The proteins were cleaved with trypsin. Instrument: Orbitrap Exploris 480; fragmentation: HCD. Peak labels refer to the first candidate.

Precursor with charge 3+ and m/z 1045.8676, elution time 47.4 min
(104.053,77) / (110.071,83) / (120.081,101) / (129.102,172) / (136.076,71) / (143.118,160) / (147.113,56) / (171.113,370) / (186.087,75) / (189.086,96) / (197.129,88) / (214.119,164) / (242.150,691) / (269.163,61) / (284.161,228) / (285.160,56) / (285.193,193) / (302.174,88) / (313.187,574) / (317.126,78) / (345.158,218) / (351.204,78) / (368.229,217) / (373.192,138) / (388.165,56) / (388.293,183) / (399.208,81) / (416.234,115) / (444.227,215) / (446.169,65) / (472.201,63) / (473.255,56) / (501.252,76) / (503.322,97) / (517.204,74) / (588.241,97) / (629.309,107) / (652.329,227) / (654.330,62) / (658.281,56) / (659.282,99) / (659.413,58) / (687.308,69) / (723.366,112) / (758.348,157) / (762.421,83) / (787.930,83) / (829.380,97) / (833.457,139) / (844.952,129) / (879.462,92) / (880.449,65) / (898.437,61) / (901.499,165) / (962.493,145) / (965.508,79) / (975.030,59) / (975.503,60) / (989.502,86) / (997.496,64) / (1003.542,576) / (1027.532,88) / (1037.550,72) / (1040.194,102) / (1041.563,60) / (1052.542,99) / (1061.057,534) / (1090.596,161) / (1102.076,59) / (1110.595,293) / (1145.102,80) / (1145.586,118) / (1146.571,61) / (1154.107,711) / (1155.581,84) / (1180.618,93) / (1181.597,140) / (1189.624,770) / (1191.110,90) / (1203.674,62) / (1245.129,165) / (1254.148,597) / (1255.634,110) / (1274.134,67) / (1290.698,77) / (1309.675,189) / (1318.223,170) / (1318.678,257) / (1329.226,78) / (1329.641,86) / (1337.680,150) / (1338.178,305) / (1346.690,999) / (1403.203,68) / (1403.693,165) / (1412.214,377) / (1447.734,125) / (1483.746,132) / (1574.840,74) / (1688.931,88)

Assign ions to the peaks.
y1+ (147.113), y3+ (388.293), y4+ (503.322), y6+ (659.413), y7+ (762.421), y8+ (833.457), y9+ (962.493), y10+ (1090.596), y11+ (1203.674), y12+ (1290.698), y15+ (1574.840), y15++ (787.930), y16+ (1688.931), y16++ (844.952), y17++ (901.499), y18++ (975.030), y19++ (1003.542), y20++ (1061.057), y21++ (1110.595), y22++ (1154.107), y23++ (1189.624), y24++ (1254.148), y26++ (1346.690), y27++ (1412.214), y28++ (1447.734), b2+ (171.113), b3+ (242.150), b4+ (313.187), b5+ (444.227), b6+ (501.252), b7+ (629.309), b8+ (758.348), b9+ (829.380), y1-H2O+ (129.102), y20-NH3++ (1052.542), y21-NH3++ (1102.076), y22-H2O++ (1145.102), y22-NH3++ (1145.586), y23-H2O++ (1180.618), y24-H2O++ (1245.129), y25-NH3++ (1309.675), y26-H2O++ (1337.680), y26-NH3++ (1338.178), y27-H2O++ (1403.203), y27-NH3++ (1403.693), b11-H2O+ (997.496), a2+ (143.118), a4+ (285.193), a5+ (416.234), a6+ (473.255), prec-NH3+++ (1040.194), int. GQ (186.087), int. AAA (214.119), int. MGQ (317.126), int. AAAM (345.158), int. AMGQ (388.165), int. MGQE (446.169), Imm-M (104.053), Imm-F (120.081)

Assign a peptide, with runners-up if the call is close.
VAAAMGQEASVDGFLNGLNSLKEACGVDKLK - very high, 99%
Probable co-eluting peptide: TSIIGDDIAWIWPHEDGTFHAINPENGYFGVAPGTSYK (4+, m/z 1044.75): b2+ (189.086), b3+ (302.174), y6+ (652.329), y7+ (723.366), y9+ (879.462)